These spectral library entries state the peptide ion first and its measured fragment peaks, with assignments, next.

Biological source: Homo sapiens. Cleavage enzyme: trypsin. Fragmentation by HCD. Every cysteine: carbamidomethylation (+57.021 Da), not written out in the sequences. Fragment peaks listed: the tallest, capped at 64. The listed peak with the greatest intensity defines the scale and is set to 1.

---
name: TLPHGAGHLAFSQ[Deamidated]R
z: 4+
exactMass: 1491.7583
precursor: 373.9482
Mz: [187.145,609.302,538.264,722.386,557.260,357.069,110.072,175.120,235.120,287.008,460.207,391.195,323.146,279.133,470.191,143.118,147.113,166.062,265.136,442.196,195.088,215.140,230.607,522.767,295.152,169.134,199.181,591.294,216.610,162.103,142.123,446.273,120.081,129.103,420.200,285.011,355.071,207.125,157.134,436.232,340.175,335.676,634.326,519.298,432.211,248.115,268.999,408.236,1044.525,287.147,292.141,167.093,608.319,987.499,150.067,158.093,916.469,529.265,185.129,521.238,270.129,321.678,130.087,266.125]
rel: [1.00,0.80,0.60,0.32,0.29,0.28,0.27,0.26,0.25,0.20,0.16,0.15,0.12,0.11,0.11,0.11,0.10,0.10,0.10,0.09,0.09,0.08,0.07,0.07,0.07,0.07,0.07,0.07,0.06,0.06,0.06,0.06,0.06,0.06,0.06,0.05,0.05,0.05,0.05,0.05,0.05,0.05,0.05,0.05,0.05,0.04,0.04,0.04,0.04,0.04,0.04,0.04,0.04,0.04,0.04,0.04,0.04,0.04,0.04,0.04,0.04,0.04,0.04,0.04]
annotation: ["a2","y5","y4","y6","int. PHGAGH",null,"immonium H","y1","int. PH",null,null,"y3","int. HGAG",null,null,null,null,null,null,null,"int. HG","b2",null,"y10++",null,null,null,"y11++",null,null,null,null,"immonium F",null,"int. PHGAG",null,null,"int. PH-CO","int. LA-CO",null,null,null,null,null,null,null,null,null,"y10",null,"int. PHG","int. HG-CO",null,"y9",null,"y1-NH3","y8",null,"int. LA","y4-NH3",null,null,null,"int. HGA"]
ID confidence: 99%

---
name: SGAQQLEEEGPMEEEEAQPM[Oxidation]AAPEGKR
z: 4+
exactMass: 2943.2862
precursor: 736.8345
Mz: [486.753,972.499,586.337,908.504,844.390,779.869,542.274,639.628,1029.461,715.343,714.343,472.219,728.410,958.438,987.447,585.305,259.093,241.083,650.823,639.291,843.389,986.948,175.120,1011.453,657.369,344.160,726.860,454.754,245.097,200.104,697.325,370.126,568.277,313.025,802.300,835.886,909.912,910.398,216.100,487.191,567.292,826.369,706.333,974.505,360.235,770.860,745.271,358.146,955.441,658.965,257.126,387.172,294.953,926.425,388.136,329.150,696.332,587.242,231.099,510.273,541.781,944.365,641.805,455.194]
rel: [1.00,0.75,0.52,0.39,0.33,0.28,0.26,0.24,0.23,0.23,0.22,0.21,0.21,0.20,0.19,0.19,0.18,0.18,0.16,0.14,0.14,0.13,0.13,0.12,0.12,0.12,0.12,0.12,0.11,0.11,0.11,0.11,0.10,0.10,0.10,0.10,0.10,0.10,0.06,0.06,0.06,0.06,0.06,0.06,0.05,0.05,0.05,0.05,0.05,0.05,0.05,0.05,0.05,0.05,0.05,0.05,0.05,0.05,0.05,0.04,0.04,0.04,0.04,0.04]
annotation: ["y9++","y9","y5","y9-CH4SO","y15++","y14++","y10-NH3++","y17+++ iso1","b10","y13++","b7","b5","y7","y17++","y18++ iso1","b6","int. EE","int. EE-H2O","y12++","y17+++","b8","y18++","y1","b10-H2O","y6","b4",null,"y9-CH4SO++","int. PM[Oxidation]","int. AQ","b7-NH3","int. EEE-H2O","b6-NH3",null,null,"y15-NH3++","y16++",null,"b3","int. PMEE","b6-H2O","b8-NH3","y13-H2O++",null,"y3","y14-H2O++","int. PMEEEE","int. PME",null,null,"int. QQ","int. PM[Oxidation]AA",null,null,"int. EEE","int. EAQ","b7-H2O",null,"int. EE-CO",null,"y10-H2O++",null,null,"b5-NH3"]
ID confidence: 99%

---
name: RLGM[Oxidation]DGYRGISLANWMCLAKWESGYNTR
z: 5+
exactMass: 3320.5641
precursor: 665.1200
Mz: [159.092,129.103,760.886,1012.450,130.065,697.327,120.081,728.886,826.368,136.076,246.127,703.864,173.129,610.292,742.855,345.160,808.361,133.043,175.119,200.140,668.855,104.054,1140.539,525.281,807.929,132.081,611.805,274.122,668.343,714.888,622.347,839.923,390.209,654.344,746.885,143.118,808.920,671.866,570.783,854.429,201.124,292.079,170.061,1211.577,689.862,658.368,821.929,284.103,405.162,102.056,589.275,919.950,276.167,579.806,553.273,273.134,657.866,112.087,752.372,734.345,183.113,155.118,953.970,662.836]
rel: [1.00,0.56,0.51,0.48,0.33,0.33,0.28,0.26,0.25,0.19,0.18,0.18,0.16,0.14,0.14,0.13,0.13,0.12,0.12,0.12,0.12,0.11,0.11,0.10,0.10,0.10,0.10,0.10,0.09,0.09,0.09,0.09,0.08,0.08,0.08,0.07,0.07,0.07,0.07,0.07,0.06,0.06,0.06,0.06,0.06,0.06,0.06,0.06,0.06,0.05,0.05,0.05,0.04,0.03,0.03,0.03,0.03,0.03,0.03,0.03,0.03,0.03,0.03,0.03]
annotation: ["immonium W",null,"b14++","y8",null,"y6",null,null,"y7","immonium Y","int. CL-CO","b13++","int. IS-CO","y5","y12++","int. CLA","y13++","immonium C(cam)","y1","int. AK",null,"immonium M","y9","b5-CH4SO",null,null,"b11++","int. CL","b12++",null,null,null,"y3",null,null,null,null,null,"y9++",null,"int. IS","int. MC",null,"y10",null,null,null,null,"int. MCL","immonium E","b5",null,"y2",null,"y4",null,null,"immonium R-NH3","b14-NH3++","y12-NH3++","int. IS-H2O",null,null,"y11++"]
ID confidence: 99%

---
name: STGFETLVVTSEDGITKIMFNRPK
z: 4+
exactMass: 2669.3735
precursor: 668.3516
Mz: [868.955,918.488,792.418,818.930,189.087,818.429,905.504,116.071,653.381,143.082,652.880,700.329,1134.640,120.081,161.092,661.380,968.024,177.103,710.891,710.392,774.923,718.344,775.411,682.322,171.076,1033.598,799.394,587.245,228.098,909.985,569.235,205.098,570.225,530.264,230.150,514.313,129.103,859.947,817.407,213.088,360.029,244.165,736.355,664.322,359.029,400.266,215.140,417.178,1075.599,567.827,1304.745,629.332,277.118,959.519,187.144,909.490,605.259,360.155,171.149,326.171,435.188,888.474,1024.560,644.367]
rel: [1.00,0.62,0.58,0.58,0.47,0.46,0.45,0.44,0.42,0.42,0.42,0.38,0.36,0.35,0.34,0.31,0.31,0.29,0.29,0.28,0.21,0.21,0.20,0.20,0.19,0.19,0.18,0.17,0.17,0.17,0.16,0.16,0.16,0.15,0.14,0.14,0.13,0.13,0.13,0.13,0.12,0.12,0.11,0.11,0.11,0.10,0.10,0.10,0.10,0.10,0.10,0.10,0.10,0.09,0.09,0.09,0.09,0.08,0.06,0.06,0.06,0.05,0.05,0.05]
annotation: ["y15++","y16++","y6","y14++ iso1","b2","y14++","y7",null,"y11++ iso1",null,"y11++",null,"y9","immonium F","a2","y5","y17++","int. GF-CO","y12++ iso1","y12++",null,"b7-H2O",null,null,"b2-H2O","y8",null,null,"b3-H2O","y16-H2O++ iso1",null,"int. GF",null,null,"int. TK","y4","y1-H2O","y15-H2O++","b8-H2O",null,null,"y2","b7",null,null,"y3","int. TL",null,null,"y9++","y11",null,"int. FE",null,"int. TL-CO","y16-H2O++","b6-H2O",null,null,null,"int. TGFE","y7-NH3","y18++","y11-NH3++"]
ID confidence: 99%